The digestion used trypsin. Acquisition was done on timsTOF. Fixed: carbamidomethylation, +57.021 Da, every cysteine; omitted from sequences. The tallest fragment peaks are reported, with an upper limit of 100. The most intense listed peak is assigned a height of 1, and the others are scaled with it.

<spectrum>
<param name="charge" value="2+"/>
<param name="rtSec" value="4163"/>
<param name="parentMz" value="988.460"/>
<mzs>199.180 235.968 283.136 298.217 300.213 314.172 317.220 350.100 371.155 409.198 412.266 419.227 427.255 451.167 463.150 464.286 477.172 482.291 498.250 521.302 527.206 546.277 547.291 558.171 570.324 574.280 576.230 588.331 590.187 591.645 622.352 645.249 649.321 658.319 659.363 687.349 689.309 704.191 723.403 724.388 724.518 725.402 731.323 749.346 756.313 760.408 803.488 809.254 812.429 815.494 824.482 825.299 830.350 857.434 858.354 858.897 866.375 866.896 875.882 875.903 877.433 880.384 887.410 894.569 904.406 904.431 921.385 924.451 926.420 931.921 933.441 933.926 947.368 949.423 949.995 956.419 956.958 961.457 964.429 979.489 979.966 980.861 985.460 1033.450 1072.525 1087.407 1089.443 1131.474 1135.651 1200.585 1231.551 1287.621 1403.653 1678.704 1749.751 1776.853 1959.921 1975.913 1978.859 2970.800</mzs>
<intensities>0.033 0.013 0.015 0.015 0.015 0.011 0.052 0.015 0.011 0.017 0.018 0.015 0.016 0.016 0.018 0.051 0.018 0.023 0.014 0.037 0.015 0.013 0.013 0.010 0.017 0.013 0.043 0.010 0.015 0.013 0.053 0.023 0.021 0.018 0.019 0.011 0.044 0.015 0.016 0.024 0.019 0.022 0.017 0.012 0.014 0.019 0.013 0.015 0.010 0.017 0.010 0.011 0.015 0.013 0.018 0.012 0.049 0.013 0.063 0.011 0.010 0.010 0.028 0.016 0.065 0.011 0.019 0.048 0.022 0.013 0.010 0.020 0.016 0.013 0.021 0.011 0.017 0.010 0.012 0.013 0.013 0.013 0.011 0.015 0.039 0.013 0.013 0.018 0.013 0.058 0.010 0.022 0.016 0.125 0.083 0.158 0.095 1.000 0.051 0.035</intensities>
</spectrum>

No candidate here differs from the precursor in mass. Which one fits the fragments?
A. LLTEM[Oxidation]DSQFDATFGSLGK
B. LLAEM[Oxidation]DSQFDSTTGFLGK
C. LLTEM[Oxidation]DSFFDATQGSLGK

Result: B, LLAEM[Oxidation]DSQFDSTTGFLGK. Totals of matched b and y ions: 3 for A, 16 for B and 3 for C.

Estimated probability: 99%
Marked peaks:
317.220: y(3)
464.286: y(4)
521.302: y(5)
622.352: y(6)
723.403: y(7)
1072.525: y(10)
1200.585: y(11)
1287.621: y(12)
1678.704: y(15)
1749.751: y(16)
931.921: y(17)^2
298.217: b(3)
427.255: b(4)
574.280: b(5)
689.309: b(6)
904.406: b(8)
866.375: y(16)-18^2
1033.450: b(9)-18
199.180: a(2)
979.966: p-17^2
1975.913: p
314.172: int(LAE)
350.100: int(M[Oxidation]DS)
419.227: int(TGFL)
463.150: int(AEM[Oxidation]D)